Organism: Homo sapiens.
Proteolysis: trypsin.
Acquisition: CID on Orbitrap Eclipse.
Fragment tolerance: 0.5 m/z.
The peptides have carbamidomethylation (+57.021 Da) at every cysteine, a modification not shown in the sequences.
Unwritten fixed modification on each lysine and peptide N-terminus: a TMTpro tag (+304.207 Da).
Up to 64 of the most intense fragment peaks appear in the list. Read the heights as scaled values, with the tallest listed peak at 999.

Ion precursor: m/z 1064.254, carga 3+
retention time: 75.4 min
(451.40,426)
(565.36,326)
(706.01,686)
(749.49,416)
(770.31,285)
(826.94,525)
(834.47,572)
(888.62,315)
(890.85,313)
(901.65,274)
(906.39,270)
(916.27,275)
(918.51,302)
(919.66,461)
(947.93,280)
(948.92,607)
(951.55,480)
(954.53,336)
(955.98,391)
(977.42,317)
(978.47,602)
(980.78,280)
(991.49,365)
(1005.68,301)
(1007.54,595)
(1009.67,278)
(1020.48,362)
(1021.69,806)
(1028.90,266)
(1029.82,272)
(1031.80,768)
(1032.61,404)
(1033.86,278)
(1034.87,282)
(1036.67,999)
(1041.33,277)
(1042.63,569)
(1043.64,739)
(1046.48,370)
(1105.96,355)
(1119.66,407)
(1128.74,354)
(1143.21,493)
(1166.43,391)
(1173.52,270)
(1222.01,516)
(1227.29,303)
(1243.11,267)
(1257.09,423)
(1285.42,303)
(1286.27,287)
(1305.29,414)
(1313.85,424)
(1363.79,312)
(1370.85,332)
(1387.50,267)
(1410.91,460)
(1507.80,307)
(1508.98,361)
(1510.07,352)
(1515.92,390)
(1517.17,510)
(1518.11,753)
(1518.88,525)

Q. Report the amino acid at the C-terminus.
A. Lysine, written K.

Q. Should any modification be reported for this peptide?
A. No.

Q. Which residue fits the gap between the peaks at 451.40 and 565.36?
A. Here the gap is 113.96, a match for asparagine (N) with its residue mass of 114.04.

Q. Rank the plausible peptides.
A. ISEDNKDEQIGGFLTEQLNK 0.99

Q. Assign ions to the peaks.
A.
1036.67 → y(6)
1021.69 → b(13) 2+
706.01 → y(10) 2+ or b(7) 2+
948.92 → y(14) 2+
834.47 → b(9) 2+
826.94 → y(12) 2+
1222.01 → y(16) 2+
919.66 → b(11) 2+
1410.91 → y(10)
451.40 → y(1)
1313.85 → b(18) 2+
1257.09 → b(17) 2+
749.49 → b(4)
1128.74 → b(15) 2+
1370.85 → b(19) 2+
565.36 → y(2)
770.31 → b(8) 2+
947.93 → b(12) 2+
1387.50 → y(19) 2+

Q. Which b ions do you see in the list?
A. b4, b8, b9, b11, b12, b13, b15, b17, b18 and b19.

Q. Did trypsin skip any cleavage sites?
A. Missed sites: 1, after K6.